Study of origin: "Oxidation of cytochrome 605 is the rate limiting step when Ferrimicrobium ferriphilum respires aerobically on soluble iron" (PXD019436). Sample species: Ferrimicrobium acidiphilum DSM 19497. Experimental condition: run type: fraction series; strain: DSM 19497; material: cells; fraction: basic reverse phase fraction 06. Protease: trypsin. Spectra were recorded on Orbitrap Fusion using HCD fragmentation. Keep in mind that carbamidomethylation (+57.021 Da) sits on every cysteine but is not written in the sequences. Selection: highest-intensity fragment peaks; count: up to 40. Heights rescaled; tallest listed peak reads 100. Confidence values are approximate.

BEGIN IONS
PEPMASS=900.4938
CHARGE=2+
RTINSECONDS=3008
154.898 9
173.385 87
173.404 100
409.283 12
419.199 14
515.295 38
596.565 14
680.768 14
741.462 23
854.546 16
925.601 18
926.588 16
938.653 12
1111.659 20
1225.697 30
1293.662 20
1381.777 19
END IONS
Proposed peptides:
* VGFDGVNWALLIGSVPR (fairly confident)
Formula: C84H130N22O22; Theoretical neutral mass: 1798.9730 Da; Precursor error: +0.0 ppm; Intensity explained: 38%; Backbone bonds with an ion: 7 of 16; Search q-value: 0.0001; Protein's organism: Ferrimicrobium acidiphilum; Measured neutral mass: 1798.973 Da; Residues whose order the peaks leave open: V1-D4, G5-V6, G13-R17
Peak assignments:
mz,ion
515.295,y5
741.462,y7
854.546,y8
925.601,y9
1111.659,y10
1225.697,y11
1381.777,y13
419.199,b4